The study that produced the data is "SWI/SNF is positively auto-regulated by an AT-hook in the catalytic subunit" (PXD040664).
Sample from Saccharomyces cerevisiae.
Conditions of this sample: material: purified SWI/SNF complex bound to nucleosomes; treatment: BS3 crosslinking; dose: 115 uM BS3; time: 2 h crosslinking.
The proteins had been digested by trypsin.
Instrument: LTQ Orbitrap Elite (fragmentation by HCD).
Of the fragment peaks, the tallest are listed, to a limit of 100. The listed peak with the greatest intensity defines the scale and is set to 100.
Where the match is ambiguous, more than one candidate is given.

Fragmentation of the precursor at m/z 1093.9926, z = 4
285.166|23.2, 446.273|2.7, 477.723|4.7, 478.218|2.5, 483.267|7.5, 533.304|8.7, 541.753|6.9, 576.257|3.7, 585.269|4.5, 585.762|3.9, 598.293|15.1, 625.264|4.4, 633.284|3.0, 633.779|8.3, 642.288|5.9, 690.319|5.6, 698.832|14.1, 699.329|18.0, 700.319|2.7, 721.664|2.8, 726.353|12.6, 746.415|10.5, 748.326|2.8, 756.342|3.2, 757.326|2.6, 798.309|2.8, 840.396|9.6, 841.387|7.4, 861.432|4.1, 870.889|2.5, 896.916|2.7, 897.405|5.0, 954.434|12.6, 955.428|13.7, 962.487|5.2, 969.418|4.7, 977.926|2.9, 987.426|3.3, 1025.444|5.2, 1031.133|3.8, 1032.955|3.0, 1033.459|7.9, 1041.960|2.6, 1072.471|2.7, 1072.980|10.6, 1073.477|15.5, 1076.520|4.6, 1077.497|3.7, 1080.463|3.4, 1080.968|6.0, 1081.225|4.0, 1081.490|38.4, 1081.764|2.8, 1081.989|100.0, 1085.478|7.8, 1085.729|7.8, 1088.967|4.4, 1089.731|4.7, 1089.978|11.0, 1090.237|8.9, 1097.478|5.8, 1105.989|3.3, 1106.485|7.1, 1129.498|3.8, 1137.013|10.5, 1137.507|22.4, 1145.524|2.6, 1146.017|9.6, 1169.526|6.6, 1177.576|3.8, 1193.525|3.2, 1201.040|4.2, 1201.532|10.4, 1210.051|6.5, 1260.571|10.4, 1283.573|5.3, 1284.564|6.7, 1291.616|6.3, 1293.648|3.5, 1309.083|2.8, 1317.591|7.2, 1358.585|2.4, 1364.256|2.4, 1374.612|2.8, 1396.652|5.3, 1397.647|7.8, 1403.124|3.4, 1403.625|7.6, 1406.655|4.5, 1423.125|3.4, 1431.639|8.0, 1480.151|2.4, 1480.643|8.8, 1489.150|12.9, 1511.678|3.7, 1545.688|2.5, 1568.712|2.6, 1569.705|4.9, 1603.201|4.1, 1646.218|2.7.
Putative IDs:
- RQPTDQNNQSNLN(deam)GGNNTQQPGTNSHYN(deam)NTNTDNVSGLTR (85%)
- RQPTDQNNQSNLN(deam)GGNNTQQPGTNSHYNN(deam)TNTDNVSGLTR (10%)
Localization is not certain.
Chemical formula: C172H270N62O73
Monoisotopic mass: 4371.9321 Da
Mass error: +2.1 ppm
Explained intensity: 78%
Backbone bonds with an ion: 30 of 39
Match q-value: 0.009
Source protein: Transcription regulatory protein SNF2 (SNF2, P22082)
Protein's organism: Saccharomyces cerevisiae
Precursor neutral mass: 4371.941 Da
Order taken from the database: R1-Q2, P3-T4, G22-N24, S25-H26, N34-V35, G37-R40
Peaks accounted for for the first candidate: 285.17 [b2] | 446.27 [y4] | 477.72 [b8²⁺] | 483.27 [b4] | 533.30 [y5] | 541.75 [b9²⁺] | 576.26 [b10-H2O²⁺] | 585.27 [b10²⁺] | 598.29 [b5] | 633.28 [b11-H2O²⁺] | 633.78 [b11-NH3²⁺] | 642.29 [b11²⁺] | 690.32 [b12-NH3²⁺] | 698.83 [b12²⁺] | 699.33 [b12²⁺ 13C] | 721.66 [y20³⁺] | 726.35 [b6] | 746.42 [y7] | 756.34 [b13²⁺] | 840.40 [b7] | 861.43 [y8] | 897.41 [y16²⁺] | 954.43 [b8] | 962.49 [y9] | 969.42 [b18-NH3²⁺] | 977.93 [b18²⁺] | 1032.96 [b19-H2O²⁺] | 1033.46 [y19²⁺] | 1041.96 [b19²⁺] | 1072.98 [y20-H2O²⁺] | 1073.48 [y20-NH3²⁺] | 1076.52 [y10] | 1081.99 [y20²⁺] | 1089.73 [parent-NH3⁴⁺] | 1089.98 [parent-NH3⁴⁺ 13C] | 1090.24 [parent-NH3⁴⁺ 13C2] | 1097.48 [b20-NH3²⁺] | 1105.99 [b20²⁺] | 1106.49 [b20²⁺ 13C] | 1137.01 [y21-H2O²⁺] | 1137.51 [y21-NH3²⁺] | 1145.52 [b21-H2O²⁺] | 1146.02 [y21²⁺] | 1169.53 [b10] | 1177.58 [y11] | 1201.04 [y22-H2O²⁺] | 1201.53 [y22-NH3²⁺] | 1210.05 [y22²⁺] | 1260.57 [y23²⁺] | 1283.57 [b11] | 1291.62 [y12] | 1309.08 [y24-NH3²⁺] | 1317.59 [y24²⁺] | 1374.61 [y25²⁺] | 1396.65 [b12] | 1397.65 [b12 13C] | 1403.12 [y26²⁺] | 1403.63 [y26²⁺ 13C] | 1406.66 [y13] | 1423.13 [y27-NH3²⁺] | 1431.64 [y27²⁺] | 1480.15 [y28-H2O²⁺] | 1480.64 [y28-NH3²⁺] | 1489.15 [y28²⁺] | 1511.68 [b13] | 1545.69 [y29²⁺] | 1568.71 [b14] | 1569.71 [y14] | 1646.22 [y31²⁺]